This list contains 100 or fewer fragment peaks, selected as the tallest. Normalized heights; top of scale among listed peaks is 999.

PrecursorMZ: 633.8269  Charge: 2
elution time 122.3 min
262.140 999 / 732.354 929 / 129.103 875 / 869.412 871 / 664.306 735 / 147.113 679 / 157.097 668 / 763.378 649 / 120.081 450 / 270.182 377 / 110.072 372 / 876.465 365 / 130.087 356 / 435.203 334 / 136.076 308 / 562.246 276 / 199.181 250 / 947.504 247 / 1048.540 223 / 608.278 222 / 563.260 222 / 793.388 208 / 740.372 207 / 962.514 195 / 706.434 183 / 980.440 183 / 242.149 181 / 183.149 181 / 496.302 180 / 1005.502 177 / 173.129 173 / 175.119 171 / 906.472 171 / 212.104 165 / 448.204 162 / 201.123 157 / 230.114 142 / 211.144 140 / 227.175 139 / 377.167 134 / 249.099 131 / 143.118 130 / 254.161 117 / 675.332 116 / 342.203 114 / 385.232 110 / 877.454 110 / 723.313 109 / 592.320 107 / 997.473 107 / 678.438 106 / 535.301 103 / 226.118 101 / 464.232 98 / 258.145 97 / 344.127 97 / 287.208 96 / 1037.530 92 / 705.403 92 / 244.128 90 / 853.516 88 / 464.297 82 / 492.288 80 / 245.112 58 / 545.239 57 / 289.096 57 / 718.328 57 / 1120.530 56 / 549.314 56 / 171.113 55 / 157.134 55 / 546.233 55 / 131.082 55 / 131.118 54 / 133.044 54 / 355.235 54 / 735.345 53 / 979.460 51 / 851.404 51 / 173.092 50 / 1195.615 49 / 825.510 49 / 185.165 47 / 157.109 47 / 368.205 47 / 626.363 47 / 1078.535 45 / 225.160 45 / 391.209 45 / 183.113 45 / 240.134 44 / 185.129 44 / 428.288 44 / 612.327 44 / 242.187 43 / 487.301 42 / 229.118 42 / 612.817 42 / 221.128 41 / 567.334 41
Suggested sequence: [Carbamyl]-LLQHGINADDK (firm, 99%)
PTMs: carbamylation on the N-terminus
Formula: C53H87N17O19
Mass error: +2.2 ppm
Intensity explained: 45%
Protein: Importin-9 (IPO9, Q96P70)
Location: 866-876
Taxon: Homo sapiens
Measured neutral mass: 1265.639 Da
Annotated peaks:
262.140	y(2)
732.354	y(7)
129.103	a(1)
869.412	y(8)
147.113	y(1)
157.097	b(1)
270.182	b(2)
110.072	imm H
130.087	y(1)-NH3
562.246	y(5)
980.440	y(9)-NH3
242.149	internal-LQ
448.204	y(4)
377.167	y(3)
143.118	internal-GI-CO
675.332	y(6)
592.320	b(5)
997.473	y(9)
535.301	b(4)
705.403	b(6)
244.128	y(2)-H2O
245.112	y(2)-NH3
1120.530	b(10)
171.113	internal-GI
979.460	y(9)-H2O
851.404	y(8)-H2O
242.187	a(2)

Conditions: Sampled organism(s): Homo sapiens. Recorded for this sample: strain: HEK293T; material: cells; method: Q Exactive, data-dependent MS/MS. Digestion of the proteins employed trypsin. Fragmentation method: HCD.